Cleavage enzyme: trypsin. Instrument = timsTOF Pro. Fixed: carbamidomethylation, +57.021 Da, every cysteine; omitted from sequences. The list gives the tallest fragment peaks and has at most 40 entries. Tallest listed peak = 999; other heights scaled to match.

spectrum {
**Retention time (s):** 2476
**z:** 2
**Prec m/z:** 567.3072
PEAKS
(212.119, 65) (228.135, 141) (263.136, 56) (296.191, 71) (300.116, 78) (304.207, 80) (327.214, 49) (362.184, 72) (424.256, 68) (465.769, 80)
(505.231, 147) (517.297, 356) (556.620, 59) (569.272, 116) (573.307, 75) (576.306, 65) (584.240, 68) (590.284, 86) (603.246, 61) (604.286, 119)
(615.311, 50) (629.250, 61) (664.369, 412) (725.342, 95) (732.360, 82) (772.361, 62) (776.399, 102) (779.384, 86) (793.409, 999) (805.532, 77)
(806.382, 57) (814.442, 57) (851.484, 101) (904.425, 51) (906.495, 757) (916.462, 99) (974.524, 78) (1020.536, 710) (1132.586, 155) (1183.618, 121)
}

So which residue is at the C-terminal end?
Lysine (K)

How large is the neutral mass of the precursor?
1132.600 Da, obtained as 2 × (m/z − 1.00728).

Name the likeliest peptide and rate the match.
INLEFDVVGK
Probability correct: 90%
Alternative assignments: none found

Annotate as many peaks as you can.
b2	228.135
int. LEFD	505.231
y5	517.297
y6	664.369
b6	732.360
y7	793.409
y8	906.495
y9	1020.536

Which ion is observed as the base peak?
m/z: 793.409 | Ion: y7 | Description: the last 7 residues (EFDVVGK), charge 1+

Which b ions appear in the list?
b2 and b6.

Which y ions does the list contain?
y5, y6, y7, y8 and y9.

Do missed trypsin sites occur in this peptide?
None.